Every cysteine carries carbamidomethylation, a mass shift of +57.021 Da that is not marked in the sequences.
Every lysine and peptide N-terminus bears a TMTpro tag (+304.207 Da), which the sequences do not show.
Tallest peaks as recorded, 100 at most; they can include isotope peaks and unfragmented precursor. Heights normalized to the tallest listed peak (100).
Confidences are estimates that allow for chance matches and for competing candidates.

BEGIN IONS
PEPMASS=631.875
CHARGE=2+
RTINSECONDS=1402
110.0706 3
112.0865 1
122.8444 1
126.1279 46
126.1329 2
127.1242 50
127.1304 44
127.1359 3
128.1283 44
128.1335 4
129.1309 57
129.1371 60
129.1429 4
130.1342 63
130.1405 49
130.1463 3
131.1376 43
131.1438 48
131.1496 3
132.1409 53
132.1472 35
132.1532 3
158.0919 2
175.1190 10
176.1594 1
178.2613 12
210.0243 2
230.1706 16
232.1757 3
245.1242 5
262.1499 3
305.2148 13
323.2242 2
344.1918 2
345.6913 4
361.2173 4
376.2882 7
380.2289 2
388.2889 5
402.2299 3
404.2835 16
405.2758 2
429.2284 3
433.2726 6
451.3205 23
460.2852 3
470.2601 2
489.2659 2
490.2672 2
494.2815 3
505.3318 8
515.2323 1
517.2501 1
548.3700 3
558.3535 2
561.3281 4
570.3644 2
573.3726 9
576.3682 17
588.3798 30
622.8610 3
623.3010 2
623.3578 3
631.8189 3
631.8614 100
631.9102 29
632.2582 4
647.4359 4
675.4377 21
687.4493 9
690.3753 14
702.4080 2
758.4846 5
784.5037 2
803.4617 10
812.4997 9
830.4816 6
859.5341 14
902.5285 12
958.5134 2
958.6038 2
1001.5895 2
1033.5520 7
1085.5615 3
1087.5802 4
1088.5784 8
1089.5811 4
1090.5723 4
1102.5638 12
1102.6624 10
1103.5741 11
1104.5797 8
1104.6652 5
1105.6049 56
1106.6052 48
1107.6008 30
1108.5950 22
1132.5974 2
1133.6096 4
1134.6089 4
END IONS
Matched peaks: {"175.1190": "y1", "262.1499": "y2", "361.2173": "y3", "460.2852": "y4", "573.3726": "y5", "702.4080": "y6", "830.4816": "y7", "433.2726": "b1", "561.3281": "b2", "690.3753": "b3", "803.4617": "b4", "902.5285": "b5", "1001.5895": "b6", "158.0919": "y1-NH3", "245.1242": "y2-NH3", "344.1918": "y3-NH3", "405.2758": "a1", "622.8610": "parent-H2O++", "112.0865": "imm. R-NH3", "305.2148": "cleaved tag", "126.1279": "reporter ion", "126.1329": "reporter ion", "127.1242": "reporter ion", "127.1304": "reporter ion", "127.1359": "reporter ion", "128.1283": "reporter ion", "128.1335": "reporter ion", "129.1309": "reporter ion", "129.1371": "reporter ion", "129.1429": "reporter ion", "130.1342": "reporter ion", "130.1405": "reporter ion", "130.1463": "reporter ion", "131.1376": "reporter ion", "131.1438": "reporter ion", "131.1496": "reporter ion", "132.1409": "reporter ion", "132.1472": "reporter ion", "132.1532": "reporter ion", "623.3578": "parent-H2O++ isotope"}
Potential peptides:
* QQEIVVSR	almost certain, 99%
PTMs: only the fixed ones
Bonds covered: 7 of 7
Source protein: Splicing factor 3B subunit 3 (Sf3b3, Q921M3)
Protein positions: 27-34
Stretches of unproven order: none

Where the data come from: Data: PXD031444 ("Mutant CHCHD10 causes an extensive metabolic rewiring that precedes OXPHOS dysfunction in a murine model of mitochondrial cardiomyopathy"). The sample comes from Mus musculus. Recorded for this sample: material: heart. Cleavage enzyme: trypsin. Instrument: Orbitrap Fusion Lumos, HCD.